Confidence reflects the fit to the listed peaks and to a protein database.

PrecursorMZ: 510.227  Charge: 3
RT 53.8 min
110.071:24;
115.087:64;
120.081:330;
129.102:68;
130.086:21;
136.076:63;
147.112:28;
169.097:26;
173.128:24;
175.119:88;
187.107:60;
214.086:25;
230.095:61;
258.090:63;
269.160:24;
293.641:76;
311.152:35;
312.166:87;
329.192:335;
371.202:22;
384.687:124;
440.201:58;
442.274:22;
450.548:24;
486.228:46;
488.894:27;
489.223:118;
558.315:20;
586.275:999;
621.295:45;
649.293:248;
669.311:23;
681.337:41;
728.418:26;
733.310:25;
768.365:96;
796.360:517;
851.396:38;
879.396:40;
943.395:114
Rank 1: DVRDYFM[Oxidation]PC[Carbamidomethyl]PGR 99%
Modifications: oxidation on M7 and carbamidomethylation on C9
Elemental formula: C65H97N19O20S2
Calculated mass: 1527.6599 Da
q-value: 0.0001
Source protein: Hemopexin (HPX, P02790)
Protein positions: 223-234
Protein's organism: Homo sapiens
Order not fixed by the main ion series: D1-R3, P10-G11
Ion assignments:
586.275 → y5+
796.360 → b6+
329.192 → y3+
120.081 → Imm-F
649.293 → b5+
489.223 → y4+
943.395 → b7+
768.365 → a6+
175.119 → y1+
312.166 → y3-NH3+
293.641 → y5++
258.090 → internal PC[Carbamidomethyl]
136.076 → Imm-Y
230.095 → internal PC[Carbamidomethyl]-CO
187.107 → a2+
486.228 → b4+
621.295 → a5+
879.396 → b7-CH4SO+
488.894 → precursor-CH4SO+++
733.310 → y6+
669.311 → y6-CH4SO+
371.202 → b3+

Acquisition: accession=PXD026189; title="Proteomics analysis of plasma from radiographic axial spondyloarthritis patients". The sample material stems from Homo sapiens. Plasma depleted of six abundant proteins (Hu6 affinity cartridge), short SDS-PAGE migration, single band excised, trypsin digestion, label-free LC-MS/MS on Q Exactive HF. Sample conditions: material: depleted plasma; treatment: adalimumab; clinical group: axial spondyloarthritis, responder. The peptides result from digestion with trypsin. Instrument = Q Exactive HF.